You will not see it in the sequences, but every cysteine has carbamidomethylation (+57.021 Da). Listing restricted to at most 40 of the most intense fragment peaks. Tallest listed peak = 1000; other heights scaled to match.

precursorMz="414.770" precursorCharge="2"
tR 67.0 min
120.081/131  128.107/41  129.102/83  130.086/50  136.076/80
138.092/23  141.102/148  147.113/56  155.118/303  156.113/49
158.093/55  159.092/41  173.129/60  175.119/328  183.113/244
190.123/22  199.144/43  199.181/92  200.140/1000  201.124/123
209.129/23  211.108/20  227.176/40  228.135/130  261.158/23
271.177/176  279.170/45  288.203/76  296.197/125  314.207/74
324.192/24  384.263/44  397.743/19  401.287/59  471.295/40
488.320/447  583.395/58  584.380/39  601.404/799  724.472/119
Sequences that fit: {"NIISLIR": 0.99}
Modifications: none
Calculated mass: 827.5229 Da
Share of listed intensity explained: 76%
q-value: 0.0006
Protein match: Adenylate/guanylate cyclase catalytic domain protein (TDE_0401, Q73QP2)
Location: 511-517
Taxon: Treponema denticola
Precursor neutral mass: 827.525 Da
Residues whose order the peaks leave open: N1-I2
Labelled peaks:
158.093: y1-NH3
173.129: internal-IS-CO
175.119: y1
183.113: internal-IS-H2O
199.181: internal-II-CO
200.140: a2
201.124: internal-IS
211.108: b2-NH3
227.176: internal-II
228.135: b2
271.177: y2-NH3
288.203: y2
296.197: internal-IIS-H2O
314.207: internal-IIS
324.192: b3-NH3
384.263: y3-NH3
401.287: y3
471.295: y4-NH3
488.320: y4
583.395: y5-H2O
584.380: y5-NH3
601.404: y5

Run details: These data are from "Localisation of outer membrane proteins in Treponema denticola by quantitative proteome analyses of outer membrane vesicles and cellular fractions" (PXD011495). Biological source: Treponema denticola ATCC 35405. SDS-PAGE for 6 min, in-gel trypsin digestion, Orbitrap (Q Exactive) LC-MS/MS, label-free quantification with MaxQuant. The sample: strain: ATCC 35405. Digestion enzyme: trypsin. The spectra come from Q Exactive, and fragmentation was by HCD.